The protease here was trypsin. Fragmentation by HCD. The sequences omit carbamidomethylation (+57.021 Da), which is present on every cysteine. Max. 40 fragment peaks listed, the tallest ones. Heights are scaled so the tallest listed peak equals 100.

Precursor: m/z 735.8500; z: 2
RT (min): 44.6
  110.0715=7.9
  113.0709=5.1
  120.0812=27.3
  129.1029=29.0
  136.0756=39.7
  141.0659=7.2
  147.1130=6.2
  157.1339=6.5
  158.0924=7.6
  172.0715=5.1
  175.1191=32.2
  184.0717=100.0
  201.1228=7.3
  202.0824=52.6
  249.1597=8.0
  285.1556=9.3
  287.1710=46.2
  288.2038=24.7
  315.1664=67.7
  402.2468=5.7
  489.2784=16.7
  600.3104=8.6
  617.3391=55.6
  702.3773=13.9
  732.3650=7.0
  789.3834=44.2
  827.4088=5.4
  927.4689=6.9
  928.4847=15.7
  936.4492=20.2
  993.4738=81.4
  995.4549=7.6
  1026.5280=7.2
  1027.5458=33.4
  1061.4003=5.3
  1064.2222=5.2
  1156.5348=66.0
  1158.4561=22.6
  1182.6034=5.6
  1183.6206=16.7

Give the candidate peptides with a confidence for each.
(+43.01)-SAIYGFGDQSNLR
Confidence: almost certain
Alternatives: none

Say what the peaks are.
imm F (120.0812), imm Y (136.0756), y(1)-NH3 (158.0924), y(1) (175.1191), b(2)-H2O (184.0717), b(2) (202.0824), a(3) (287.1710), y(2) (288.2038), b(3) (315.1664), y(3) (402.2468), y(4) (489.2784), y(5)-NH3 (600.3104), y(5) (617.3391), y(6) (732.3650), y(7) (789.3834), y(8) (936.4492), y(9) (993.4738), y(10) (1156.5348)

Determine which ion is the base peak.
m/z 184.0717 is b(2)-H2O: the first 2 residues (SA), charge 1+ after loss of water.